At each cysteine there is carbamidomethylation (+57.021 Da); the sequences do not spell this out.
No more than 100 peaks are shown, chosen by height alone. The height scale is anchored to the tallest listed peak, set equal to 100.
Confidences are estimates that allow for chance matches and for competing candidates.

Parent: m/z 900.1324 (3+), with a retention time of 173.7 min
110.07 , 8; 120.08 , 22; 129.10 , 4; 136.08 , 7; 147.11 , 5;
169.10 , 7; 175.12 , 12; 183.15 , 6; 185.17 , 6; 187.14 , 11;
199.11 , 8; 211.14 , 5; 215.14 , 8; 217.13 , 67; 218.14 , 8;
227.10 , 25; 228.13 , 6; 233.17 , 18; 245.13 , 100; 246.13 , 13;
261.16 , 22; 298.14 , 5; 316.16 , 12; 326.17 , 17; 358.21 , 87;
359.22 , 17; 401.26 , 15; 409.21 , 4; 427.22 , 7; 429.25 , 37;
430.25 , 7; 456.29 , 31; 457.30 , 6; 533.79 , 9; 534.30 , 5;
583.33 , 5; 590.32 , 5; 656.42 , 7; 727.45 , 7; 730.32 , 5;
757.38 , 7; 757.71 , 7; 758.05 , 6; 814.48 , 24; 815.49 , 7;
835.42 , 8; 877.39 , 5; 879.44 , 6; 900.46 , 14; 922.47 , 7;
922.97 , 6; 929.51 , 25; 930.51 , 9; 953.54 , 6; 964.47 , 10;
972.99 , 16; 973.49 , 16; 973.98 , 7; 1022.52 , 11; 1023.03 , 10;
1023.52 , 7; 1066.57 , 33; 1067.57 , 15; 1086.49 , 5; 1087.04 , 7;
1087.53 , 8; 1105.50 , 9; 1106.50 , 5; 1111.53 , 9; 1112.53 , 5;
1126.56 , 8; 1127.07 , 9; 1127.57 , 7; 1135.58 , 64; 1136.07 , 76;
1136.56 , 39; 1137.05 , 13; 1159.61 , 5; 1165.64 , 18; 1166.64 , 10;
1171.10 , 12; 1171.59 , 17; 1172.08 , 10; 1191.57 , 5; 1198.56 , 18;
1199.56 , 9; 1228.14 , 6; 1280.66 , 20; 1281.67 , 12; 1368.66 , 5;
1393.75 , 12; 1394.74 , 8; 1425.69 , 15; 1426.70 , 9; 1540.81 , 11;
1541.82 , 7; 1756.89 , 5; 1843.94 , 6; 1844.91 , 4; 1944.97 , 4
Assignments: b2 at 245.13; b3 at 358.21; y21^2 iso1 at 1136.07; a2 at 217.13; y21^2 at 1135.58; y21^2 iso2 at 1136.56; b4 at 429.25; y10 at 1066.57; y4 at 456.29; y9 at 929.51; internal PE at 227.10; y8 at 814.48; immonium F at 120.08; internal FL at 261.16; y12 at 1280.66; y11 at 1165.64; internal FL-CO at 233.17; internal PEV at 326.17; b3 iso1 at 359.22; y18^2 iso1 at 973.49; y18^2 at 972.99; y10 iso1 at 1067.57; a4 at 401.26; b2 iso1 at 246.13; y1 at 175.12; y12 iso1 at 1281.67; y13 at 1393.75; y19^2 at 1022.52; y14 at 1540.81; y19^2 iso1 at 1023.03; y11 iso1 at 1166.64; y18-NH3^2 at 964.47; y21-H2O^2 iso1 at 1127.07; y9 iso1 at 930.51; y10^2 at 533.79; a2 iso1 at 218.14; immonium H at 110.07; internal PE-CO at 199.11; y20^2 iso1 at 1087.53; y21-H2O^2 at 1126.56; y18^2 iso2 at 973.98; y17^2 at 922.47; y14 iso1 at 1541.82; y19^2 iso2 at 1023.52; b4 iso1 at 430.25; internal PEVT at 427.22; y20^2 at 1087.04; internal AP at 169.10; y21-H2O^2 iso2 at 1127.57; y7 at 727.45; y8 iso1 at 815.49; y4 iso1 at 457.30; internal LP-CO at 183.15; y17^2 iso1 at 922.97; internal APE at 298.14; y16 at 1756.89; internal LP at 211.14; y18 at 1944.97
Best hit: PFLAPEVTSSEFLDVHDSASLPIAR
Confidence: 99%
Modified residues: none; Formula: C122H188N30O39; Theoretical neutral mass: 2697.3650 Da; Precursor error: +3.8 ppm; Cleavages seen: 18 of 24; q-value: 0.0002; Protein: SON DNA and RNA binding protein (SON, A0A8V0YE42); Organism: Gallus gallus; Measured neutral mass: 2697.375 Da; Order taken from the database: P1-F2, S10-E11, A19-L21, P22-A24

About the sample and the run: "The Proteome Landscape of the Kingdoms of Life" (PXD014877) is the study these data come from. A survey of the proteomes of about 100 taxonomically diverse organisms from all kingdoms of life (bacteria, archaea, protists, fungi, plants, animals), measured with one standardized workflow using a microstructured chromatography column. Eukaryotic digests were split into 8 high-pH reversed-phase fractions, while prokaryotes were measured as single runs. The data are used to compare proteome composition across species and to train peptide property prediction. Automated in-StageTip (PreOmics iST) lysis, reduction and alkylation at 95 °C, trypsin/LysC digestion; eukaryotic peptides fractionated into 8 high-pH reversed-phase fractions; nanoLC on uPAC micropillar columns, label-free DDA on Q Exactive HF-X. The digesting enzyme was trypsin. Fragmentation | HCD.